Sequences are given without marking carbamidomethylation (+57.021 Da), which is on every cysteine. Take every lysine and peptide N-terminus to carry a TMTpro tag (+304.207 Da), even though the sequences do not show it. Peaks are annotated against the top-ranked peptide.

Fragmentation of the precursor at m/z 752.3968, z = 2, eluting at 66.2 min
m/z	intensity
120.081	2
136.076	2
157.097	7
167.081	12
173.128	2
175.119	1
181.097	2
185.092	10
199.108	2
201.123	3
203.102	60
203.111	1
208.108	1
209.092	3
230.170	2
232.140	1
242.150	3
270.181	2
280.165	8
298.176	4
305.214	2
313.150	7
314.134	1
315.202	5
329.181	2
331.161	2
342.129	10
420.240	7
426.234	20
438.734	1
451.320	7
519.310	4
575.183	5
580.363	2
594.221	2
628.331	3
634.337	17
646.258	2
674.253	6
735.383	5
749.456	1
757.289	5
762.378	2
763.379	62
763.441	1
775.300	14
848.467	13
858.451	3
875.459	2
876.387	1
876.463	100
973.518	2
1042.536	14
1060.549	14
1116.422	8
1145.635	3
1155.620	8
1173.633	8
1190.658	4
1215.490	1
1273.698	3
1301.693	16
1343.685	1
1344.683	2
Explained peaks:
876.463: b5
763.379: b4
203.102: y2
426.234: y4-H2O
634.337: b3
1301.693: b9
1060.549: b7
1042.536: b7-H2O
848.467: a5
185.092: y2-H2O
280.165: int LPS-H2O
1155.620: b8-H2O
1173.633: b8
313.150: y3-H2O
420.240: b1
735.383: a4
298.176: int LPS
519.310: b2
201.123: int SL
242.150: int LQ
1273.698: a9
858.451: b5-H2O
628.331: y6
1145.635: a8
305.214: cleaved tag
973.518: b6
331.161: y3
173.128: int SL-CO
329.181: int SLQ
314.134: y3-NH3
Assignment: DVDELPSLQPS
Conf.: 99%
Modifications: only the fixed ones
Calculated monoisotopic mass: 1502.7789 Da
Error: +0.1 ppm
Explained intensity: 77%
Bonds covered: 9 of 10
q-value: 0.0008
From protein: Striatin (Strn, O55106)
Organism: Mus musculus
Cleavage: one end was not made by the enzyme
Order taken from the database: P10-S11

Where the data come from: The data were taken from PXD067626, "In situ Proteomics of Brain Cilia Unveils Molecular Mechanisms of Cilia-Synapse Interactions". This one is from Mus musculus. Experimental condition: extract: streptavidin-enriched biotinylated proteins; fraction: fraction 1. Proteins were subjected to digestion with trypsin. The fragments were produced by HCD.